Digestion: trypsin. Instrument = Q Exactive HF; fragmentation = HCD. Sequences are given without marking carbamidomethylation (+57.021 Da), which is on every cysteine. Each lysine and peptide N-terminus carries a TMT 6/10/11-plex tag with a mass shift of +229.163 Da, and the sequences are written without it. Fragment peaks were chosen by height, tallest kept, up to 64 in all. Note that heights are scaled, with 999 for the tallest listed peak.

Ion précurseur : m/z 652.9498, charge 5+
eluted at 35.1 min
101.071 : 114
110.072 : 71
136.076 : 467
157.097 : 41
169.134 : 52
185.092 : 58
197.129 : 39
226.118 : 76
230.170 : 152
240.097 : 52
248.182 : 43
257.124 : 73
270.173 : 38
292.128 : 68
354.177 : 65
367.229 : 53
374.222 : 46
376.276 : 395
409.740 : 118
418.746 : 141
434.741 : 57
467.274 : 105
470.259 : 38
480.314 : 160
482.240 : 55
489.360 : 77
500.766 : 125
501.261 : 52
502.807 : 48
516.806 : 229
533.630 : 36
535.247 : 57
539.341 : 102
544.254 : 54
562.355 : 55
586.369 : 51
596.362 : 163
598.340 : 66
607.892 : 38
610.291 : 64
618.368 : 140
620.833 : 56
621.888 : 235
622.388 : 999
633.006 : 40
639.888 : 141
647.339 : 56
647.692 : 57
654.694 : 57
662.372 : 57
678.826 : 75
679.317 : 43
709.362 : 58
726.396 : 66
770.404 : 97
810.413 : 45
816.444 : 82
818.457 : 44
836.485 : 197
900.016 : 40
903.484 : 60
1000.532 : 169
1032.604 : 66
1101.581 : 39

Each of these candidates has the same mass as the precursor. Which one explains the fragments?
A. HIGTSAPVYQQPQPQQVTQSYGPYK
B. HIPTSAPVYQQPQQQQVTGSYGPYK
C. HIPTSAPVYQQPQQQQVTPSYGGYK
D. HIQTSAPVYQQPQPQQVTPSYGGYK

Choose C, HIPTSAPVYQQPQQQQVTPSYGGYK. Ion matches (b and y): 5 for A, 16 for B, 19 for C and 11 for D.

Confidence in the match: high, 99%
Ion assignments: 136.076: imm(Y), 376.276: y1, 516.806: b8++, 836.485: b6, 1000.532: y7, 596.362: y3, 480.314: b2, 230.170: cleaved tag, 418.746: b6++, 500.766: y7++, 409.740: b6-H2O++, 101.071: imm(Q), 467.274: b7++, 539.341: y2, 816.444: y5, 226.118: int(QP), 257.124: int(QQ), 110.072: imm(H), 292.128: int(YQ), 598.340: b9++, 726.396: b11++, 1032.604: b8, 354.177: int(QQP), 903.484: y6, 709.362: int(PQQQQV), 185.092: int(PS), 662.372: b10++, 482.240: int(QQPQ), 367.229: b1, 169.134: int(PV-CO), 374.222: b5-H2O++, 157.097: int(PS-CO), 197.129: int(PV), 1101.581: y8, 270.173: y2++